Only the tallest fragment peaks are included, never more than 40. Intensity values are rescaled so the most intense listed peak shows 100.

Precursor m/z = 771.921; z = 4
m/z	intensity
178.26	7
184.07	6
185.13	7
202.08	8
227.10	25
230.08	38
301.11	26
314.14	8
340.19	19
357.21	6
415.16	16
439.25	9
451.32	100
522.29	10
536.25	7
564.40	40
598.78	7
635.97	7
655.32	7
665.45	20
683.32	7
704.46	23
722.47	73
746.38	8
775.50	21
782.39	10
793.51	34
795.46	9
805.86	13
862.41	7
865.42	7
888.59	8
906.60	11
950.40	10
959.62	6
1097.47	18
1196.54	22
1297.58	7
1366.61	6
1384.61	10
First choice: NDANPETHAFVTSPEIVTALAIAGTLK(+304.21), probability 99%
Modifications: a TMTpro tag on K27 | Monoisotopic mass: 3083.6464 Da | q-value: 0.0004 | Protein match: Aconitate hydratase, mitochondrial (Aco2, Q99KI0) | Organism: Mus musculus | Precursor neutral mass: 3083.655 Da | Order taken from the database: N1-D2, P5-A9, P14-E15, V17-A21
Ion assignments:
451.32  y_1
564.40  y_2
665.45  y_3
722.47  y_4
793.51  y_5
906.60  y_6
230.08  b_2
301.11  b_3
415.16  b_4
950.40  b_9
1097.47  b_10
1196.54  b_11
598.78  b_11^2
1297.58  b_12
1384.61  b_13
805.86  b_15^2
862.41  b_16^2
704.46  y_4-18
775.50  y_5-18
888.59  y_6-18
959.62  y_7-18
1366.61  b_13-18
202.08  a_2
185.13  int(AL)
227.10  int(PE)
314.14  int(SPE)
340.19  int(PEI)
357.21  int(TALA)
439.25  int(PEIV)
536.25  int(PETHA)
683.32  int(PETHAF)

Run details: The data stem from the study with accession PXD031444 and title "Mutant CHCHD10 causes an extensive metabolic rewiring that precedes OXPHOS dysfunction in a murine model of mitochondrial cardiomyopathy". The sample was obtained from Mus musculus. Recorded for this sample: material: heart. Digestion protease: trypsin. Acquired on Orbitrap Fusion Lumos with HCD.